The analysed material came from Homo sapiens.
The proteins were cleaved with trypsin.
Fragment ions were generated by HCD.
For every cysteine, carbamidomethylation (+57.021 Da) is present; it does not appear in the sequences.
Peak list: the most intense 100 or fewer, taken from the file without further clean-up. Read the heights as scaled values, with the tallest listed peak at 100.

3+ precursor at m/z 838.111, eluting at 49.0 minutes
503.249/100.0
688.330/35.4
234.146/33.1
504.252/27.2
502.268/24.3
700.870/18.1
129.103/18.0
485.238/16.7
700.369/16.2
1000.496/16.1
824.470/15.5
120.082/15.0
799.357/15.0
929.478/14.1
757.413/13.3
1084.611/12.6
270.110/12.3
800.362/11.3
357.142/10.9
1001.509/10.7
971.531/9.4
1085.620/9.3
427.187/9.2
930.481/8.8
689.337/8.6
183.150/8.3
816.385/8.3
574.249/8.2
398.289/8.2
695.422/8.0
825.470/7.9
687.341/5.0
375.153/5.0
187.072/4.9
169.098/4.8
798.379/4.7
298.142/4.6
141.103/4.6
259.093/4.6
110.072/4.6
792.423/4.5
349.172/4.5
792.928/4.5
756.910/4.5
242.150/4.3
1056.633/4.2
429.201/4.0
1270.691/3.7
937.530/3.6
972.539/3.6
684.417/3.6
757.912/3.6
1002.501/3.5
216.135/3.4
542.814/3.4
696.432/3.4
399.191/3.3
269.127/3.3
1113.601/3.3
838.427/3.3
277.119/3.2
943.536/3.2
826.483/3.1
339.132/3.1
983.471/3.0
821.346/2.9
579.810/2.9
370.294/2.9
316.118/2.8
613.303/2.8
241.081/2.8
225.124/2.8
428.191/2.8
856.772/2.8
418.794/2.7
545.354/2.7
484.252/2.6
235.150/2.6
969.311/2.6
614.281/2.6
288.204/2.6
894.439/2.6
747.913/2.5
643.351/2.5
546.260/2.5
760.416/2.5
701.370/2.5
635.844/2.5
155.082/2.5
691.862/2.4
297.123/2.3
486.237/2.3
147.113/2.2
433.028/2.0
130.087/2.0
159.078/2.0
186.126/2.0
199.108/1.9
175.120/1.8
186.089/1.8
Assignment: RKLPAEEFLGEELALQGQPGN(+0.98)SK - high
Calculated monoisotopic mass: 2511.2969 Da
Source protein: Zinc finger and BTB domain-containing protein 39 (ZBTB39, O15060)
Species: Homo sapiens
Precursor neutral mass: 2511.311 Da
Order not shown by the fragments: R1-L3, P4-E6, G10-E11, G17-Q18, P19-G20
What each peak is:
ion	m/z
y1 +K	147.113
y2 +S	234.146
y3 +N(+0.98)	349.172
y5 +PG	503.249
y7 +GQ	688.330
y8 +Q	816.385
y9 +L	929.478
y10 +A	1000.496
y11 +L	1113.601
b3 +RKL	398.289
b6 +PAE	695.422
b7 +E	824.470
b8 +F	971.531
b9 +L	1084.611
b9++	542.814
b11 +GE	1270.691
b11++	635.844
b12++ +E	700.369
b13++ +L	756.910
b14++ +A	792.423
y1-H2O	129.103
y1-NH3	130.087
y2-H2O	216.135
y5-H2O	485.238
y6-H2O	613.303
y6-NH3	614.281
y8-H2O	798.379
y8-NH3	799.357
y10-NH3	983.471
b12-NH3++	691.862
b13-H2O++	747.913
a3	370.294
a8	943.536
int(PA-CO)	141.103
int(PG)	155.082
int(GE-CO)	159.078
int(PA)	169.098
int(QG)	186.089
int(GE)	187.072
int(EE-H2O)	241.081
int(LQ)	242.150
int(EE)	259.093
int(PGN(+0.98))	270.110
int(EF)	277.119
int(PAE)	298.142
int(GEE)	316.118
int(PGN(+0.98)S)	357.142
int(PAEE)	427.187
int(LGEE)	429.201
int(PAEEF)	574.249
int(PAEEFL)	687.341
imm(F)	120.082
y2 iso1	235.150
int(PAEE) iso1	428.191
y5 iso1	504.252
y7 iso1	689.337
b6 iso1	696.432
b12++ iso1	700.870
b12++ iso2	701.370
b14++ iso1	792.928
y8-NH3 iso1	800.362
b7 iso1	825.470
y9 iso1	930.481
b8 iso1	972.539
b9 iso1	1085.620